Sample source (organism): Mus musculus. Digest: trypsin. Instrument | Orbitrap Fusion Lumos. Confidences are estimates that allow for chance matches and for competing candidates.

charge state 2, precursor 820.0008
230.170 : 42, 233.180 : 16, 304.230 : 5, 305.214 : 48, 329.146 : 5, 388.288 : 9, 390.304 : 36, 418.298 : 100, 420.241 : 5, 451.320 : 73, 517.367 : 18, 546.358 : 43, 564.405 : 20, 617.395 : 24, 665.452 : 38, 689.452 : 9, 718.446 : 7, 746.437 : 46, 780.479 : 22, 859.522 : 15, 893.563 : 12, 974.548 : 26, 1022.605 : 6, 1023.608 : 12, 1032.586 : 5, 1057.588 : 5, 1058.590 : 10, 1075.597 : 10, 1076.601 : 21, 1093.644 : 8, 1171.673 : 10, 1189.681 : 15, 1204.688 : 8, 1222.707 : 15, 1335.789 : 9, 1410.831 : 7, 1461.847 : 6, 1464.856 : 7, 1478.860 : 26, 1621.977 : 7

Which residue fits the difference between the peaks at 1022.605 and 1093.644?
The distance between the peaks is 71.039, which fits the residue mass of alanine (A), 71.037.

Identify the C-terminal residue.
K = lysine.

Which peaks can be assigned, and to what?
y1 +K[TMTpro] at 451.320 | y2 +L at 564.405 | y3 +T at 665.452 | y4 +D at 780.479 | y5 +I at 893.563 | y6 +E at 1022.605 | y7 +A at 1093.644 | b1 +[TMTpro]-L at 418.298 | b2 +Q at 546.358 | b3 +A at 617.395 | b4 +E at 746.437 | b5 +I at 859.522 | b6 +D at 974.548 | b7 +T at 1075.597 | b7-H2O at 1057.588 | a1 at 390.304 | a4 at 718.446 | QAE internal at 329.146 | whole tag at 305.214

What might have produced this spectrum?
[TMTpro]-LQAEIDTLK[TMTpro] (secure)

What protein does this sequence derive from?
Keratin, type II cytoskeletal 7 (Krt7, Q9DCV7), residues 312 to 320.

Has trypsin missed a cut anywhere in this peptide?
No, none.

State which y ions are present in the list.
y1, y2, y3, y4, y5, y6 and y7.